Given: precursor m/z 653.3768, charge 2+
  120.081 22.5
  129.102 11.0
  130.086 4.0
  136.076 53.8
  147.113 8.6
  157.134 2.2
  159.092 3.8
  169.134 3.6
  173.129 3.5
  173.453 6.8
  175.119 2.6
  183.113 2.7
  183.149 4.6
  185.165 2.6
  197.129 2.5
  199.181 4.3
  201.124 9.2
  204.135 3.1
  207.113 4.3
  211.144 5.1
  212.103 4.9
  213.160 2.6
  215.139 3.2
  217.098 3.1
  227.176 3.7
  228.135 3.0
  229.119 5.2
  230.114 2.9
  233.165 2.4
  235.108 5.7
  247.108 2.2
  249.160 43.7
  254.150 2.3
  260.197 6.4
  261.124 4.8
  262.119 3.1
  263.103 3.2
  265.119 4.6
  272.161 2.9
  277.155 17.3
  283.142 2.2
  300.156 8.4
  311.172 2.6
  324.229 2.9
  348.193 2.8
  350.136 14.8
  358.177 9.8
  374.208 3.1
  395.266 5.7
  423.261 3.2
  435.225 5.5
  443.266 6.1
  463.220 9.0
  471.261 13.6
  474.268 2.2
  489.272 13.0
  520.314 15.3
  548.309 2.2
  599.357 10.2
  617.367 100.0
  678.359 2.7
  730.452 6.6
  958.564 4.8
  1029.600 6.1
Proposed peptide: IYADIIPPYLK (99%)
Explained intensity: 74%
Protein's organism: Fusobacterium nucleatum
Ions assigned: y1-18 at 129.102; y1-17 at 130.086; imm Y at 136.076; y1 at 147.113; int(IP-28) at 183.149; int(II-28) at 199.181; int(DI-28) at 201.124; int(YA-28) at 207.113; int(IP) at 211.144; int(II) at 227.176; int(DI) at 229.119; int(YA) at 235.108; a2 at 249.160; y2 at 260.197; int(PY) at 261.124; b2 at 277.155; int(ADI) at 300.156; int(IIP) at 324.229; b3 at 348.193; int(YAD) at 350.136; int(PPY) at 358.177; int(PYL) at 374.208; y3 at 423.261; a4 at 435.225; b4 at 463.220; int(IPPY) at 471.261; y4 at 520.314; y5 at 617.367; y6 at 730.452; y8 at 958.564; y9 at 1029.600

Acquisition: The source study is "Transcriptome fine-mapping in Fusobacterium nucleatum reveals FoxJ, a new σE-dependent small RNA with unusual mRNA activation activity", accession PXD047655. Material from Fusobacterium nucleatum subsp. nucleatum ATCC 23726 was analysed. Recorded for this sample: strain: ATCC 23726; material: cells; genome: NZ_CP028109.1. Digestion enzyme: trypsin. Peptides were fragmented with HCD and the spectra were recorded on Orbitrap Fusion.